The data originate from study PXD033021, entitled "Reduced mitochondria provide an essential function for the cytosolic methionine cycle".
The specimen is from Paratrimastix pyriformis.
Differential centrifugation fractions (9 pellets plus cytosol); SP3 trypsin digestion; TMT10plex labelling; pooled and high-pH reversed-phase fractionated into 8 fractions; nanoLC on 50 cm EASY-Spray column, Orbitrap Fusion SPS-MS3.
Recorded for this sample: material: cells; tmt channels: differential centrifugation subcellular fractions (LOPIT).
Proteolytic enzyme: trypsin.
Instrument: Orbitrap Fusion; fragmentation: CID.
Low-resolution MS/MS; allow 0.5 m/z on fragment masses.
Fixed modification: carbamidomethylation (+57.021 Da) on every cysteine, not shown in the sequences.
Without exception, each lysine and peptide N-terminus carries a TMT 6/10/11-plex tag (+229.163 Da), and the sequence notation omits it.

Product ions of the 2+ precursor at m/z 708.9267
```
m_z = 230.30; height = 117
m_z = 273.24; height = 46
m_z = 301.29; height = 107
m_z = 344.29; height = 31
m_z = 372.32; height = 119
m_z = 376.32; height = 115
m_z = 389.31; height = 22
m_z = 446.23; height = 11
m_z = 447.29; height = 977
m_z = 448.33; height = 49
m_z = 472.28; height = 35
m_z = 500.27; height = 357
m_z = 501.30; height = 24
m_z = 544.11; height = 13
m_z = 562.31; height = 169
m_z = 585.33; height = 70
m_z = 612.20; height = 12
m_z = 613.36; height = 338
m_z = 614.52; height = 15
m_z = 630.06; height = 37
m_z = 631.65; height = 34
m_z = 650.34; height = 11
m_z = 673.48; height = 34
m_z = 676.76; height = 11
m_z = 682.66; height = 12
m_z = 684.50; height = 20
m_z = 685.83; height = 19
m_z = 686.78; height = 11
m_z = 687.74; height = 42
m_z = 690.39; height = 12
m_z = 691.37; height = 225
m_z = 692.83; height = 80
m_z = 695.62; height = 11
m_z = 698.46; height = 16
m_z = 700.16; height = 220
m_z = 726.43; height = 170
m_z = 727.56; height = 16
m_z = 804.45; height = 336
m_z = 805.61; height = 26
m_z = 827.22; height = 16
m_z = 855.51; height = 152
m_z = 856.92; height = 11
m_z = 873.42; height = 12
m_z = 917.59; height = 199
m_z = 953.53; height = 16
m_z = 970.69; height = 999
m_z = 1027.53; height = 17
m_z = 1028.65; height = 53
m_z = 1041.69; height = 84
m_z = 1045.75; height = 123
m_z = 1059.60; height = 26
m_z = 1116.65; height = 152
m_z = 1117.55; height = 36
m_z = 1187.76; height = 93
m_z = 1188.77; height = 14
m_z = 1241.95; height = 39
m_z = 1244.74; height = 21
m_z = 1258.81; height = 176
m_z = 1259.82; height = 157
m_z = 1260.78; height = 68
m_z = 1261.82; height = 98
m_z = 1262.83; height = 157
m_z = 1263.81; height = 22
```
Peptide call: AAQIIEDAK - 99%
Modified residues: only the fixed ones; Precursor error: -0.1 ppm; Intensity explained: 79%; Source protein: V-type proton ATPase subunit G (PAPYR_2501, A0ABQ8URV0); Position in protein: 27-35; Protein's organism: Paratrimastix pyriformis; Neutral mass: 1415.839 Da
Peak assignments:
m/z 970.69: b7
m/z 447.29: y2
m/z 500.27: b3
m/z 613.36: b4
m/z 804.45: y5
m/z 691.37: y4
m/z 700.16: precursor-H2O++
m/z 917.59: y6
m/z 726.43: b5
m/z 562.31: y3
m/z 1116.65: y8
m/z 855.51: b6
m/z 1045.75: y7
m/z 372.32: b2
m/z 376.32: y1
m/z 301.29: b1
m/z 1041.69: b8
m/z 585.33: a4
m/z 1028.65: y7-NH3
m/z 448.33: y2 iso1
m/z 273.24: a1
m/z 1117.55: y8 iso1
m/z 472.28: a3
m/z 673.48: y4-H2O
m/z 344.29: a2
m/z 805.61: y5 iso1
m/z 501.30: b3 iso1
m/z 727.56: b5 iso1
m/z 614.52: b4 iso1